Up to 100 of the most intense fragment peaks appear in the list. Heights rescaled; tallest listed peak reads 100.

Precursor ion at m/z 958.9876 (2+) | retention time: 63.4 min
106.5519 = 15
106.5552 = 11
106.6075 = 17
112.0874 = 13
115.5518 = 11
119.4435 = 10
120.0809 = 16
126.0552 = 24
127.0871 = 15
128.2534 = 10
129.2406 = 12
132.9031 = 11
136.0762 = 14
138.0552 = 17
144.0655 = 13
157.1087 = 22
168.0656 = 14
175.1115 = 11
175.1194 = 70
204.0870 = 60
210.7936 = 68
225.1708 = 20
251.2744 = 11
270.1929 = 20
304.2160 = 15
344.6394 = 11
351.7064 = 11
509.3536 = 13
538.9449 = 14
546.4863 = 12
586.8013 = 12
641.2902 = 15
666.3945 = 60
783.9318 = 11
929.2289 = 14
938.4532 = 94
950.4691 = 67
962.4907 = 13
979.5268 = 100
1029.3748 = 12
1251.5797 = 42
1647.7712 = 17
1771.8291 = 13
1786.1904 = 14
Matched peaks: Imm-R-NH3 at 112.09; Imm-Y at 136.08; y1-H2O at 157.11; y1 at 175.12; b2 at 270.19; int. PTDQAQ at 641.29; b6 at 666.39; y7 at 938.45; precursor-NH3++ at 950.47; b9-NH3 at 962.49; b9 at 979.53; y10 at 1251.58; y14 at 1647.77
What it could be:
  RLPAVEPTDQAQYLC(+57.02)R, probability 0.75
Precursor neutral mass: 1915.961 Da

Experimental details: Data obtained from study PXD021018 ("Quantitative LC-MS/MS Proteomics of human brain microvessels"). The sample comes from Homo sapiens. The sample: material: brain microvessels; extract: tryptic peptides (FASP). The digestion used trypsin. Precursors were fragmented using HCD; instrument: Q Exactive HF.